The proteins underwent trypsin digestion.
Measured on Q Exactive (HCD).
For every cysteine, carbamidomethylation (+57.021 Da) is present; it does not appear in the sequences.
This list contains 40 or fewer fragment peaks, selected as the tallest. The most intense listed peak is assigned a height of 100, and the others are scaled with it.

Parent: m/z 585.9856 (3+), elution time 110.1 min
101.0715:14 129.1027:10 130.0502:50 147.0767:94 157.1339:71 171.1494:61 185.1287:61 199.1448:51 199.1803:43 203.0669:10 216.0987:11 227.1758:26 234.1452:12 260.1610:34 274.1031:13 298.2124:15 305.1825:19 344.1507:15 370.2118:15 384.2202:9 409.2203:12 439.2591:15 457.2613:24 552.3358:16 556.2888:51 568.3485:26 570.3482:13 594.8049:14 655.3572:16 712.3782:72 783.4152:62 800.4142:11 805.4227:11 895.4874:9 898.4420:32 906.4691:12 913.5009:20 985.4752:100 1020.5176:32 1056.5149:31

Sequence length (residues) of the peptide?
Length: 17 residues.

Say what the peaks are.
y2 +SK 234.1452
y3 +A 305.1825
y7 805.4227
y8 +T 906.4691
y9 +N 1020.5176
y11²⁺ +PA 594.8049
b2 +VV 199.1448
b3 +V 298.2124
b6 +VGN 568.3485
y1-H2O 129.1027
a2 171.1494
int VVGN 370.2118

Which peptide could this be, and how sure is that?
VVVVGNPANTNCLIASK (confident, 99%)

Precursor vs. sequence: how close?
From the calculated m/z, 585.9856, an error of 0.0 ppm follows.